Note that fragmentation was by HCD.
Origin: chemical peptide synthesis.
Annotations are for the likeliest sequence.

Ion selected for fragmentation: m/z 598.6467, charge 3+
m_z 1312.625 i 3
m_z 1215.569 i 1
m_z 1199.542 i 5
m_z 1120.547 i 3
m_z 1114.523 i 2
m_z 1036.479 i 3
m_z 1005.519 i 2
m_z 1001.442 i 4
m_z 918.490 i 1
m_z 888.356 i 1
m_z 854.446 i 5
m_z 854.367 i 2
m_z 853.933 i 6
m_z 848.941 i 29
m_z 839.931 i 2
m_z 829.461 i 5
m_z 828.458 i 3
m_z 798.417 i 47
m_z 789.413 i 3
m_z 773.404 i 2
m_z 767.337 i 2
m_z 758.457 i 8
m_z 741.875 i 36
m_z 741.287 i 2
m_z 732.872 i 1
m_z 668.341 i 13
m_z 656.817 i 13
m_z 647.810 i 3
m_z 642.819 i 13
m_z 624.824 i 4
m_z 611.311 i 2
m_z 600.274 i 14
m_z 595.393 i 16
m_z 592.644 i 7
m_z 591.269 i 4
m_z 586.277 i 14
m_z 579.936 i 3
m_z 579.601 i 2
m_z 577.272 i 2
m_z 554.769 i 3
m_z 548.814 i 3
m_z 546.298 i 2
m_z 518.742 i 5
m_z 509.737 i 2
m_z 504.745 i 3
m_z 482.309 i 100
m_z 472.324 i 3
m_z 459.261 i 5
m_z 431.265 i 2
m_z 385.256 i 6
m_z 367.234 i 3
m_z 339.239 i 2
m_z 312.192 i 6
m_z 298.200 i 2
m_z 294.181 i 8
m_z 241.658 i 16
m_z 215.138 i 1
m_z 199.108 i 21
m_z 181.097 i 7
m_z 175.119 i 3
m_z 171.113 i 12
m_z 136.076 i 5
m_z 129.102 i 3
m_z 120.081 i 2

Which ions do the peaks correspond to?
175.119 -> y1, 385.256 -> y3, 482.309 -> y4, 241.658 -> y4^2, 595.393 -> y5, 298.200 -> y5^2, 758.457 -> y6, 918.490 -> y7, 1005.519 -> y8, 1120.547 -> y9, 624.824 -> y10^2, 668.341 -> y11^2, 741.875 -> y12^2, 798.417 -> y13^2, 848.941 -> y14^2, 199.108 -> b2, 312.192 -> b3, 459.261 -> b4, 546.298 -> b5, 789.413 -> b7, 1036.479 -> b9, 518.742 -> b9^2, 1199.542 -> b10, 600.274 -> b10^2, 1312.625 -> b11, 656.817 -> b11^2, 732.872 -> y12-H2O^2, 839.931 -> y14-H2O^2, 181.097 -> b2-H2O, 294.181 -> b3-H2O, 509.737 -> b9-H2O^2, 591.269 -> b10-H2O^2, 647.810 -> b11-H2O^2, 171.113 -> a2, 431.265 -> a4, 592.644 -> precursor-H2O^3, 215.138 -> internal-TI, 120.081 -> imm F, 136.076 -> imm Y

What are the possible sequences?
PTIFSKDSC(cam)YLPPLR, 0.99

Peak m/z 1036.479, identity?
The peak at m/z 1036.479 comes from b9, that is, the first 9 residues (PTIFSKDSC), charge 1+.

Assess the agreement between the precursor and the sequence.
The error is 0.0 ppm, given a calculated m/z of 598.6467.